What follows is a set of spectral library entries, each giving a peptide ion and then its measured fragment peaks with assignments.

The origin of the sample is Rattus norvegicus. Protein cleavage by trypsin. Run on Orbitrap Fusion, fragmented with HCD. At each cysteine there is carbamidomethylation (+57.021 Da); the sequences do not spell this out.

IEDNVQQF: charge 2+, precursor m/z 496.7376
110.0715, int 3
120.0696, int 4
120.0807, int 92 [imm F]
129.0658, int 23
129.1025, int 7
136.0759, int 5
146.0919, int 4
147.1125, int 3
149.0599, int 3
159.1125, int 4
166.0861, int 100 [y1+]
175.1191, int 4
181.0974, int 7
183.1128, int 3
186.1235, int 6 [int(NV-CO)]
202.0816, int 3 [int(DN-CO)]
209.0919, int 4
212.1038, int 3
214.1189, int 6 [int(NV)]
214.1548, int 3
215.1388, int 24 [a2+]
223.0714, int 3
227.0656, int 3
228.1350, int 7 [int(VQ)]
228.4341, int 4
230.0769, int 24 [int(DN)]
231.1132, int 22
239.1143, int 6
240.0974, int 22
243.1343, int 32 [b2+]
257.1250, int 10 [int(QQ)]
259.1075, int 5
263.6305, int 10
269.1870, int 3
272.1437, int 8
276.1341, int 57 [y2-H2O+]
277.1166, int 74 [y2-NH3+]
284.1245, int 6
286.1403, int 9
294.1447, int 18 [y2+]
297.1813, int 4
327.2050, int 3
329.1452, int 21 [int(DNV)]
341.1098, int 9 [int(EDN-H2O)]
341.6560, int 3
342.0970, int 3
342.1452, int 9
350.1706, int 4
358.1601, int 15 [b3+]
359.1191, int 21 [int(EDN)]
359.1682, int 3
370.1440, int 3
371.1917, int 4
387.1664, int 5
388.1495, int 24
395.1576, int 5
397.2094, int 5
404.1907, int 12 [y3-H2O+]
405.1774, int 12 [y3-NH3+]
409.7083, int 5
412.1788, int 9
413.1712, int 6
414.2318, int 3
425.2040, int 3
427.1826, int 6
430.1951, int 13
440.1785, int 15
441.1617, int 4
442.2277, int 3
444.2088, int 8 [a4+]
455.1792, int 6 [b4-NH3+]
457.2032, int 5 [int(DNVQ)]
458.1862, int 26 [int(EDNV)]
472.2034, int 59 [b4+]
508.2384, int 4
525.2687, int 4
526.2513, int 22
543.2761, int 25 [a5+]
551.2043, int 3
553.2649, int 4 [b5-H2O+]
554.2415, int 12 [b5-NH3+]
568.2324, int 2
569.2236, int 7
571.2723, int 53 [b5+]
585.2602, int 3
586.2504, int 7
588.2980, int 6
679.3850, int 3
681.3112, int 3
682.2994, int 13 [b6-NH3+]
697.2732, int 3
699.3251, int 8 [b6+]
721.3522, int 9
765.3768, int 4
785.3806, int 7
808.4143, int 5
809.3889, int 3
810.3608, int 4 [b7-NH3+]
879.4565, int 3
880.4354, int 3
Conf.: near certain, 99%